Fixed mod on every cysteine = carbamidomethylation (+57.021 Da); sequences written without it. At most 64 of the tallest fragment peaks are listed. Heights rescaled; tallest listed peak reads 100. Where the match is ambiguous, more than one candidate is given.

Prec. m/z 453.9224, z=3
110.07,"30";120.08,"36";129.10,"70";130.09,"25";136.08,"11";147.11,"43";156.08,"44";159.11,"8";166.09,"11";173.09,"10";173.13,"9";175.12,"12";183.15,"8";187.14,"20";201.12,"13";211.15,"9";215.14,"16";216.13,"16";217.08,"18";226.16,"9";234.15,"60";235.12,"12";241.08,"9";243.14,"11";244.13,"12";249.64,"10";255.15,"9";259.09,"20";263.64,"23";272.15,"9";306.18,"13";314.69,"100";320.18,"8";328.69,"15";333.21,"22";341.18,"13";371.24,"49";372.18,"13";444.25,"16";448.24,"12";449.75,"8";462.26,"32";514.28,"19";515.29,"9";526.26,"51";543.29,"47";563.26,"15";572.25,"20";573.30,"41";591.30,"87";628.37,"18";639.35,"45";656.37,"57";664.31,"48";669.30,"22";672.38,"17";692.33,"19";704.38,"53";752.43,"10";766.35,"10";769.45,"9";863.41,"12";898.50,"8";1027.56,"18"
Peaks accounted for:
147.11 → y1 +K
234.15 → y2 +S
333.21 → y3 +V
462.26 → y4 +E
591.30 → y5 +E
704.38 → y6 +L
543.29 → b4
272.15 → b4++
656.37 → b5 +I
328.69 → b5++
769.45 → b6 +L
898.50 → b7 +E
449.75 → b7++
514.28 → b8++ +E
129.10 → y1-H2O
130.09 → y1-NH3
216.13 → y2-H2O
444.25 → y4-H2O
526.26 → b4-NH3
263.64 → b4-NH3++
639.35 → b5-NH3
320.18 → b5-NH3++
752.43 → b6-NH3
515.29 → a4
628.37 → a5
448.24 → precursor-NH3+++
215.14 → int EI-CO
241.08 → int EE-H2O
243.14 → int EI
259.09 → int EE
372.18 → int EEI
Match: KREEILEEVSK (0.99)
Elemental formula: C58H102N16O21
Monoisotopic mass: 1358.7405 Da
Precursor mass error: +3.5 ppm
Explained intensity: 55%
Backbone bonds with an ion: 7 of 10
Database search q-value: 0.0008
Taxon: Danio rerio
Residues whose order the peaks leave open: K1-E4

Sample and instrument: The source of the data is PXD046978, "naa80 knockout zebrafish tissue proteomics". In terms of species, the sample is from Danio rerio. The sample: material: gut; genotype: wild type. Proteolysis was carried out with trypsin. Acquisition details: instrument Orbitrap Exploris 480, fragmentation HCD.